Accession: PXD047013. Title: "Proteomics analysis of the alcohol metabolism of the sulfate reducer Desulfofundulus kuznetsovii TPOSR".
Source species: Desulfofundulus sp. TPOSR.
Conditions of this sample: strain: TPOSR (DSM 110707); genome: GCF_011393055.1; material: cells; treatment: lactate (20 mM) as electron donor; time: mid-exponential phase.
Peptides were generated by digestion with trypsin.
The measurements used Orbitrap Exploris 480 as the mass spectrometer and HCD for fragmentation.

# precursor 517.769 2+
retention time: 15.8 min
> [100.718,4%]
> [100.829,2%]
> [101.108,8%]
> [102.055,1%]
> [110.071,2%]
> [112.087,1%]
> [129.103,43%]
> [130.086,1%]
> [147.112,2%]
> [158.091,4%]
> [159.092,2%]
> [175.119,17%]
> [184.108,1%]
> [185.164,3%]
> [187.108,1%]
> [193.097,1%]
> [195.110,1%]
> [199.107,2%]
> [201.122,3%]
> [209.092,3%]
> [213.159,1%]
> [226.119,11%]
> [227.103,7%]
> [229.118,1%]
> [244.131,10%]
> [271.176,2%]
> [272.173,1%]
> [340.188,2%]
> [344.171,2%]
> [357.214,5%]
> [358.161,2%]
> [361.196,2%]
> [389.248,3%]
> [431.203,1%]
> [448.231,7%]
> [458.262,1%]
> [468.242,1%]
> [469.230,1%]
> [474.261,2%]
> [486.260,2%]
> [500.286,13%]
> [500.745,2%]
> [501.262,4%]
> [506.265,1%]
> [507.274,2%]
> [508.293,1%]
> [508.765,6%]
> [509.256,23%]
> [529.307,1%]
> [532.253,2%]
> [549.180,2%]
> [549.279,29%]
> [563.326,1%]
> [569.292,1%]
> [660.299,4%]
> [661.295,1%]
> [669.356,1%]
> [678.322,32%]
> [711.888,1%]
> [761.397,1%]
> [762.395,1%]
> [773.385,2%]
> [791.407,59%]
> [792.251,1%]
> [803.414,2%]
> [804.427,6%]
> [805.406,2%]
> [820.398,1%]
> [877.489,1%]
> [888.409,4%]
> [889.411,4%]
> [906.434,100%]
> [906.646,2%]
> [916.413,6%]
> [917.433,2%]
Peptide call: KDLETSWR (99%)
Elemental formula: C45H71N13O15
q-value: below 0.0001
Source protein: Uncharacterized protein (SAMN02745219_03492, A0A1M6MPA7)
Protein positions: 149-156
Residues whose order the peaks leave open: none
Peak identities: 101.108 a1 | 102.055 imm(E) | 112.087 imm(R-NH3) | 158.091 y1-NH3 | 159.092 imm(W) | 175.119 y1 | 201.122 internal-DL-CO | 226.119 b2-H2O | 227.103 b2-NH3 | 229.118 internal-DL | 244.131 b2 | 340.188 b3-NH3 | 344.171 y2-NH3 | 357.214 b3 | 358.161 internal-DLE | 361.196 y2 | 431.203 y3-NH3 | 448.231 y3 | 458.262 a4 | 468.242 b4-H2O | 469.230 b4-NH3 | 486.260 b4 | 508.765 parent-H2O²⁺ | 509.256 parent-NH3²⁺ | 532.253 y4-NH3 | 549.279 y4 | 569.292 b5-H2O | 661.295 y5-NH3 | 678.322 y5 | 791.407 y6 | 889.411 y7-NH3 | 906.434 y7